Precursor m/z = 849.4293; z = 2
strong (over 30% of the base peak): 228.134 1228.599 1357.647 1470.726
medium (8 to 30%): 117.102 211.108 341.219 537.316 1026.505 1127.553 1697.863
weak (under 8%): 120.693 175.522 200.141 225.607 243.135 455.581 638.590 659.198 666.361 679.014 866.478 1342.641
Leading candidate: VQIETTC(+57.02)SLESFRK
Probability: 99%
Modifications: carbamidomethylation on C7; Calculated mass: 1696.8454 Da; Backbone bonds with an ion: 8 of 13; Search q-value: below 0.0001; Precursor neutral mass: 1696.844 Da; Stretches of unproven order: V1-Q2, S8-L9, S11-K14
Fragment assignments:
b(2)	228.134
y(12)	1470.726
y(10)	1228.599
y(11)	1357.647
y(9)	1127.553
b(2)-NH3	211.108
y(8)	1026.505
prec	1697.863
b(3)	341.219
y(4)	537.316
y(7)	866.478
IE internal	243.135
y(5)	666.361
a(2)	200.141

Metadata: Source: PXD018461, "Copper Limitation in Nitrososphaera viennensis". The sample was obtained from Nitrososphaera viennensis EN76. The peptides come from proteins digested with trypsin. Instrument = Q Exactive Plus. Peaks come from MaxQuant's processed lists, in which most multiply charged fragments are given as 1+.